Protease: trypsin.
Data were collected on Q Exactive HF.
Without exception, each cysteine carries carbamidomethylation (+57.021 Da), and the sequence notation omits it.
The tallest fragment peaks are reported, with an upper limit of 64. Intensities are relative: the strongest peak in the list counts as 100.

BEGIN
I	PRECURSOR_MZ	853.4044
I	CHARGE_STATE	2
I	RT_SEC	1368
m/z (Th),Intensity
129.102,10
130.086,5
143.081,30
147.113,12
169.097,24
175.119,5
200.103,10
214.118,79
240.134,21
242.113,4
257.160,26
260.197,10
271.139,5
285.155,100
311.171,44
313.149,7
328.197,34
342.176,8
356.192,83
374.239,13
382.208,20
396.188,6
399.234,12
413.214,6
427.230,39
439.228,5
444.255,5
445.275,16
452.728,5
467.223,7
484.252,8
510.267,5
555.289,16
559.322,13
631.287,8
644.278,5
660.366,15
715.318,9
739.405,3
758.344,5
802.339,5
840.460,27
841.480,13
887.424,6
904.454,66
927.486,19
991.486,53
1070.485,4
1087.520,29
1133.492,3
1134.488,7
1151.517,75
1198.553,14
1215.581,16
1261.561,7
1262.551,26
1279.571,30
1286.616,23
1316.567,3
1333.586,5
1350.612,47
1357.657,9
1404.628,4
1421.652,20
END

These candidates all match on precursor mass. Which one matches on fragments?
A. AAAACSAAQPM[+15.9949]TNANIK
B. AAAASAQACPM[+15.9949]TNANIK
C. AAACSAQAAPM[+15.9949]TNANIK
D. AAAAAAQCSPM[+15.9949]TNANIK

Option: D; peptide: AAAAAAQCSPM[+15.9949]TNANIK.

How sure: 95%
Assigned peaks: 129.102: y1-H2O; 130.086: y1-NH3; 143.081: b2; 147.113: y1; 200.103: internal AQ; 214.118: b3; 257.160: a4; 260.197: y2; 271.139: internal AAQ; 285.155: b4; 328.197: a5; 342.176: internal AAAQ; 356.192: b5; 374.239: y3; 399.234: a6; 413.214: internal NANI; 427.230: b6; 445.275: y4; 452.728: y8^2; 555.289: b7; 559.322: y5; 631.287: y11-H2O^2; 660.366: y6; 715.318: b8; 840.460: y8-CH4SO; 887.424: y8-NH3; 904.454: y8; 927.486: y9-CH4SO; 991.486: y9; 1087.520: y10-CH4SO; 1134.488: y10-NH3; 1151.517: y10; 1215.581: y11-CH4SO; 1261.561: y11-H2O; 1262.551: y11-NH3; 1279.571: y11; 1286.616: y12-CH4SO; 1333.586: y12-NH3; 1350.612: y12; 1357.657: y13-CH4SO; 1404.628: y13-NH3; 1421.652: y13